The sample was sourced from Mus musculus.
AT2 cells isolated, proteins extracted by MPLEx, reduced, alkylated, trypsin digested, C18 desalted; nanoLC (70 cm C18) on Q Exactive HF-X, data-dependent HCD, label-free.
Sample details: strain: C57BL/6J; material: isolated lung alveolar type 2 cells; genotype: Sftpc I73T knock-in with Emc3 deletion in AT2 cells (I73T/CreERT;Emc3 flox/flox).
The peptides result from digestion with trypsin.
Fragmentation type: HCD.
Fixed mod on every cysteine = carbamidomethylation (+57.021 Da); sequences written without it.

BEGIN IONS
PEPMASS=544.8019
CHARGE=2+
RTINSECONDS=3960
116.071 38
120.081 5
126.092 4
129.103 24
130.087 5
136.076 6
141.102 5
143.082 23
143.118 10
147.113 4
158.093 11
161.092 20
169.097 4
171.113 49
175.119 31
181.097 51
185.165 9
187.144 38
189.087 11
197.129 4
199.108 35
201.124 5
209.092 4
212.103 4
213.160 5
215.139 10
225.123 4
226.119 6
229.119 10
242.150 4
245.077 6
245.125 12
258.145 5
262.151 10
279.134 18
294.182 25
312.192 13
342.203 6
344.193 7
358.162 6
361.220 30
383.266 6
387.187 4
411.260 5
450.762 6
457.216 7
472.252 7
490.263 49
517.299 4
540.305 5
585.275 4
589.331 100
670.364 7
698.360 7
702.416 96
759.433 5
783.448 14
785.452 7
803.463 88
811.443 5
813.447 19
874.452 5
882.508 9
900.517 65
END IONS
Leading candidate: TLDEILQEK, 90%
Mods: none
Molecular formula: C47H81N11O18
Precursor error: +12.1 ppm
Cleavages seen: 4 of 8
Stretches of unproven order: T1-L2, E4-I5, L6-E8
Ion assignments:
147.11  y1
517.30  y4
759.43  y6
874.45  y7
215.14  b2
129.10  y1-H2O
130.09  y1-NH3
258.15  y2-H2O
387.19  y3-NH3
197.13  b2-H2O
187.14  a2